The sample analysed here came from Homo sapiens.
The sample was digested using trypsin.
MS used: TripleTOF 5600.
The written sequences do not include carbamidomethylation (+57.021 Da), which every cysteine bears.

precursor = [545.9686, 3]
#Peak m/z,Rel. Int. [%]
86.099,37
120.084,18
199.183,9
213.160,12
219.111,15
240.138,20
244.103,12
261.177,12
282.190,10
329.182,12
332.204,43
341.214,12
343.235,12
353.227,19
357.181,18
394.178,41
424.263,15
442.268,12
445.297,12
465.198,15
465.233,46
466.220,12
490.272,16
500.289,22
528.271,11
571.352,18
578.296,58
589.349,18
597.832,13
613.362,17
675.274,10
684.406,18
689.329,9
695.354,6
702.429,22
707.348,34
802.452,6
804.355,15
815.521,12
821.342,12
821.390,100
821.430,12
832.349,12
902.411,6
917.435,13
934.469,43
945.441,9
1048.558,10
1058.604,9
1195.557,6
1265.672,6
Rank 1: ASVLAFLINELACSK
Match confidence: almost certain
Modifications: only the fixed ones | Monoisotopic mass: 1634.8702 Da | Matched intensity: 57% | Organism: Homo sapiens
Matched peaks: 394.178 is y3 | 578.296 is y5 | 707.348 is y6 | 821.390 is y7 | 934.469 is y8 | 1265.672 is y11 | 442.268 is b5 | 589.349 is b6 | 702.429 is b7 | 815.521 is b8 | 1058.604 is b10 | 689.329 is y6-H2O | 804.355 is y7-NH3 | 917.435 is y8-NH3 | 240.138 is b3-H2O | 353.227 is b4-H2O | 424.263 is b5-H2O | 684.406 is b7-H2O | 213.160 is internal VL | 357.181 is internal INE | 86.099 is imm L/I | 120.084 is imm F